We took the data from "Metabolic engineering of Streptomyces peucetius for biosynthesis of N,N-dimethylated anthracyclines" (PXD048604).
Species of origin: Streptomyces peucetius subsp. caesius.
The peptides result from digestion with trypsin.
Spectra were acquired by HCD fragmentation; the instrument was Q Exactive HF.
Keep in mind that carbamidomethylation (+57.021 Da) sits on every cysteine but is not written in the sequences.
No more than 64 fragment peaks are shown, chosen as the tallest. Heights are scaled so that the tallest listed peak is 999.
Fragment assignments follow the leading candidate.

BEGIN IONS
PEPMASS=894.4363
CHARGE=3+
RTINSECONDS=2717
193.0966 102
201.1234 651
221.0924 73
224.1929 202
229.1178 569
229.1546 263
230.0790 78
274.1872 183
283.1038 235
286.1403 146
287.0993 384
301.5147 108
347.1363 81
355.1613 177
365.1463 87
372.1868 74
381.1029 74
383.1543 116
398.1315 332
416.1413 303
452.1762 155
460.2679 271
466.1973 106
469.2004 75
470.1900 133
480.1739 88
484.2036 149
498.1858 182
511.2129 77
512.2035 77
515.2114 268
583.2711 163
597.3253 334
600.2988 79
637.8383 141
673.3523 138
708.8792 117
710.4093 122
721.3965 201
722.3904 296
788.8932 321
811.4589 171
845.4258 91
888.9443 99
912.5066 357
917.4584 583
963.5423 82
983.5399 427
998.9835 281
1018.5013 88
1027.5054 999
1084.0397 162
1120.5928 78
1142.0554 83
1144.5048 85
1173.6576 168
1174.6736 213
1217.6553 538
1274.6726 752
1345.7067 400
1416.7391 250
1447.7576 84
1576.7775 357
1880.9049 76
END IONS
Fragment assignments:
274.1872: y2 +VR
460.2679: y3 +W
597.3253: y4 +H
710.4093: y5 +L
811.4589: y6 +T
912.5066: y7 +T
983.5399: y8 +A
1120.5928: y9 +H
1217.6553: y10 +P
1274.6726: y11 +G
637.8383: y11++
1345.7067: y12 +A
673.3523: y12++
1416.7391: y13 +A
708.8792: y13++
1576.7775: y14 +C
788.8932: y14++
845.4258: y15++ +I
888.9443: y16++ +S
917.4584: y17++ +G
998.9835: y18++ +Y
1027.5054: y19++ +G
1084.0397: y20++ +I
229.1178: b2 +VE
286.1403: b3 +G
515.2114: b5 +ND
1018.5013: y19-H2O++
383.1543: b4-NH3
498.1858: b5-NH3
201.1234: a2
193.0966: internal GY-CO
221.0924: internal GY
230.0790: internal ND
287.0993: internal GND
365.1463: internal GYGS
416.1413: internal EGND
Top hit: VEGNDIGYGSICAAGPHATTLHWVR (0.99)
Formula: C117H177N35O36S; Theoretical neutral mass: 2680.2816 Da; Mass error: +2.0 ppm; Bond coverage: 21 of 24; Protein: Xaa-Pro aminopeptidase (OGH68_18235, A0ABY6IHQ5); Protein positions: 262-286